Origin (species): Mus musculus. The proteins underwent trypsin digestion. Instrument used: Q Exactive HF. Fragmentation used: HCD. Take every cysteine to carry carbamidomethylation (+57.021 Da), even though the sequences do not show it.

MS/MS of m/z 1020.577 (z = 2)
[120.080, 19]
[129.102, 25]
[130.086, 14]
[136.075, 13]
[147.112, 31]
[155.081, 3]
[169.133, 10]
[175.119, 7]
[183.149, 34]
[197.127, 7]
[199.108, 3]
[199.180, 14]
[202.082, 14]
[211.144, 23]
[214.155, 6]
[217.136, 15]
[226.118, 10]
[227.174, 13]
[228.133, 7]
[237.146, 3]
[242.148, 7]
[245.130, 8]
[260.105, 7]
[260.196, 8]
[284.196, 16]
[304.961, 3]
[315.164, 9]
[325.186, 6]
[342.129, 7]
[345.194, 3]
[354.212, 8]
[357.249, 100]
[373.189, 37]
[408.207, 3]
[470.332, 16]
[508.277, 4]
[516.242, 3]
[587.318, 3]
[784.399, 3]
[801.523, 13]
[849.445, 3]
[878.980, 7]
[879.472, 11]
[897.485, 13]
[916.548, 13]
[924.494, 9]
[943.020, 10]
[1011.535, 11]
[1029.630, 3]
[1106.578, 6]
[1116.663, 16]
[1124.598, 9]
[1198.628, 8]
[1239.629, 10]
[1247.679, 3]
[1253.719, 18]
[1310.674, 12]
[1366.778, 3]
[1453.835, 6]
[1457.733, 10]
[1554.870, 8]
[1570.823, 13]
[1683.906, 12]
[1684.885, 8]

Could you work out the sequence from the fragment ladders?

Charge 2+ and m/z 1020.577 put the neutral mass of the precursor at 2039.139 Da.

Take water plus a proton (19.018) as the start and read the y series from the C-terminus:
y1 147.112: +128.094 = K
y2 260.196: +113.084 = L/I
y3 357.249: +97.053 = P
y4 470.332: +113.083 = L/I
y? 801.523: +331.191 = a stretch that the mass alone does not identify
y? 916.548: +115.025 = perhaps D
y? 1029.630: +113.082 = L/I
y? 1116.663: +87.033 = S
y? 1253.719: +137.056 = H
y? 1453.835: +200.116 = possibly L/I + S, or T + V (order not shown)
y? 1554.870: +101.035 = T
End of the y ladder to MH+: 485.28 = a stretch that the mass alone does not identify

b series, N-terminal residue first, counted from a proton (1.007):
b2 245.130: +244.123 = possibly F + P, or L/I + M (order not shown)
b3 373.189: +128.059 = Q
b5 587.318: +214.129 = possibly L/I + T (order not shown)
b? 924.494: +337.176 = a stretch that the mass alone does not identify
b? 1124.598: +200.104 = possibly L/I + S, or T + V (order not shown)
b? 1239.629: +115.031 = perhaps D
b? 1310.674: +71.045 = A
b? 1457.733: +147.059 = F
b? 1570.823: +113.090 = L/I
b? 1683.906: +113.083 = L/I
End of the b ladder to MH+ - H2O: 338.23 = a stretch that the mass alone does not identify

The complement of y 1554.870 lies 113.10 from b 373.189: L/I

Putting the steps together: <gap 244.123>QLT<gap 200.116>HSL<gap 115.031>AFLLPLK. This is not a full sequence. L is written for L/I.

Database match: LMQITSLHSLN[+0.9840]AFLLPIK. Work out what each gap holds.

LM accounts for the 244.123 gap (calc. 244.125).
SL accounts for the 200.116 gap (calc. 200.116).
N[+0.9840] accounts for the 115.031 gap (calc. 115.027).
Calculated mass 2039.149 Da; observed 2039.139 Da.

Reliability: 99%
Fragment assignments:
  357.249 y3
  373.189 b3
  183.149 internal LP-CO
  147.112 y1
  129.102 y1-H2O
  211.144 internal LP
  120.080 imm. F
  1253.719 y11
  470.332 y4
  1116.663 y10
  217.136 a2
  199.180 internal LL-CO
  130.086 y1-NH3
  916.548 y8
  1570.823 b14
  801.523 y7
  227.174 internal LL
  1310.674 b12
  1683.906 b15
  1457.733 b13
  1239.629 b11
  1124.598 b10
  924.494 b8
  245.130 b2
  1554.870 y14
  260.196 y2
  260.105 internal MQ
  242.148 internal QI
  214.155 internal QI-CO
  1453.835 y13
  1029.630 y9
  345.194 a3
  587.318 b5